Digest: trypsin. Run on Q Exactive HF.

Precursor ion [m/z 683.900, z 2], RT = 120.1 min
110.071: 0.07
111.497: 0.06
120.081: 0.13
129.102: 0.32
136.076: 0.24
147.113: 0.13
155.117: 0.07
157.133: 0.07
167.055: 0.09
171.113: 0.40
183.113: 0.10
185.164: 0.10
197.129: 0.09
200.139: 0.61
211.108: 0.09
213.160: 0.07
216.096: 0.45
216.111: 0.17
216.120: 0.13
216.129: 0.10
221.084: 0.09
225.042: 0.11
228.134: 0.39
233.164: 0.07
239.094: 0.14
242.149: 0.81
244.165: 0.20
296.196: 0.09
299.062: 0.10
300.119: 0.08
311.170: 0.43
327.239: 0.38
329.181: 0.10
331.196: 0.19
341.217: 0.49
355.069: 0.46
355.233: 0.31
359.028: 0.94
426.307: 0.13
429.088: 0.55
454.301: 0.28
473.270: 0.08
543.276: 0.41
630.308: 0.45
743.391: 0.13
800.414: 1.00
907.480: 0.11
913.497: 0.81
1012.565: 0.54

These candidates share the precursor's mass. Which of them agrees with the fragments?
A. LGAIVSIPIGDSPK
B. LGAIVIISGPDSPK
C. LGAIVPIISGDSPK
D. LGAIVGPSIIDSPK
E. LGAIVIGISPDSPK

(E)

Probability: 0.99
Peak identities: 129.102 = y1-18, 147.113 = y1, 171.113 = b2, 185.164 = int(IV-28), 213.160 = int(IV), 242.149 = b3, 244.165 = y2, 300.119 = int(SPD), 327.239 = a4, 331.196 = y3, 341.217 = int(GAIV), 355.233 = b4, 426.307 = a5, 454.301 = b5, 543.276 = y5, 630.308 = y6, 743.391 = y7, 800.414 = y8, 913.497 = y9, 1012.565 = y10